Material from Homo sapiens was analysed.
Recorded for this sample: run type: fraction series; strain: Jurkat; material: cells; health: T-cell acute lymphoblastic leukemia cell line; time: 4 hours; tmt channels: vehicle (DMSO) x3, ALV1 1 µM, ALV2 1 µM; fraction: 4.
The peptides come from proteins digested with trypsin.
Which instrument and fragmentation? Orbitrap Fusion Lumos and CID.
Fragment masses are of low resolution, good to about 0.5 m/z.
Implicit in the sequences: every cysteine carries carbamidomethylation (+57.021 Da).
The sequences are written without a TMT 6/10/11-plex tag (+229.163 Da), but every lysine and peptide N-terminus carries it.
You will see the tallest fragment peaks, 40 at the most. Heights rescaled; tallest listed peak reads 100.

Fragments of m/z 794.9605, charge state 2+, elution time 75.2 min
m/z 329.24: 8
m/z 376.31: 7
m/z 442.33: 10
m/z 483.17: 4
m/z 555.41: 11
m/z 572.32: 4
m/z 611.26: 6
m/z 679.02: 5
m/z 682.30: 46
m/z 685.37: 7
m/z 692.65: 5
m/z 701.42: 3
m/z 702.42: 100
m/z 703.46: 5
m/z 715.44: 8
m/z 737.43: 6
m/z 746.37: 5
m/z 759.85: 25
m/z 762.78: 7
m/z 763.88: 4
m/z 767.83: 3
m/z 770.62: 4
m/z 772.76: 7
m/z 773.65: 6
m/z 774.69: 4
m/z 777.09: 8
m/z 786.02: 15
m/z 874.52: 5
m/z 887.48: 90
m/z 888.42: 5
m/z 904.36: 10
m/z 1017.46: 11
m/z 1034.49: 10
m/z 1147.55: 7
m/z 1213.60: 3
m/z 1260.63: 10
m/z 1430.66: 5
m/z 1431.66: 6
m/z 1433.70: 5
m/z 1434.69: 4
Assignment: VLLCGDPGTAK - 0.99
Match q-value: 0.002; Protein's organism: Homo sapiens; Precursor neutral mass: 1587.906 Da; Residues whose order the peaks leave open: G5-D6, P7-A10
Fragment annotation:
  376.31 y1
  702.42 y5
  874.52 y7
  1034.49 y8
  1147.55 y9
  1260.63 y10
  329.24 b1
  442.33 b2
  555.41 b3
  715.44 b4
  887.48 b6
  1213.60 b10
  685.37 y5-17
  1017.46 y8-17
  786.02 precursor-18(2+)
  703.46 y5 isotope
  888.42 b6 isotope